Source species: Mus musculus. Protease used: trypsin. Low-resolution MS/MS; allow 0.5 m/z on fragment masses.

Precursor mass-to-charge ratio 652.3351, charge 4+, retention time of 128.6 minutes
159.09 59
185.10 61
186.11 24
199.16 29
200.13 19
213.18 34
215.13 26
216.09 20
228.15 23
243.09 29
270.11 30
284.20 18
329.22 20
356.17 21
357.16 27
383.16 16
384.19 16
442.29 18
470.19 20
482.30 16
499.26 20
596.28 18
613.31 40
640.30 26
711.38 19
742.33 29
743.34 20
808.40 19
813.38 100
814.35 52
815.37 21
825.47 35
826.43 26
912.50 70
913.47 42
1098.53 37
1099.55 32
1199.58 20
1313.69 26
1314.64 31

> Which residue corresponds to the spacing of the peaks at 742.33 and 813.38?
A difference of 71.05 is observed; it matches alanine (A), residue mass 71.04.

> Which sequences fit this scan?
VLGPDSAANLELINTWVAENTNHK (99%)

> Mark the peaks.
813.38 y7; 912.50 y8; 185.10 a2; 159.09 immonium W; 814.35 y7 iso1; 913.47 y8 iso1; 613.31 y5; 1098.53 y9; 825.47 b9; 213.18 b2; 1099.55 y9 iso1; 270.11 b3; 742.33 y6; 1313.69 y11; 640.30 b7; 356.17 b8^2+; 499.26 y4; 1199.58 y10; 711.38 b8; 808.40 b9-17; 596.28 y5-17; 284.20 y2; 482.30 b5

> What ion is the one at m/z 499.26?
m/z 499.26 is y4: the last 4 residues (TNHK), charge 1+.

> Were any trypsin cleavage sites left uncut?
There are none.

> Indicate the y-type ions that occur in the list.
y2, y4, y5, y6, y7, y8, y9, y10 and y11.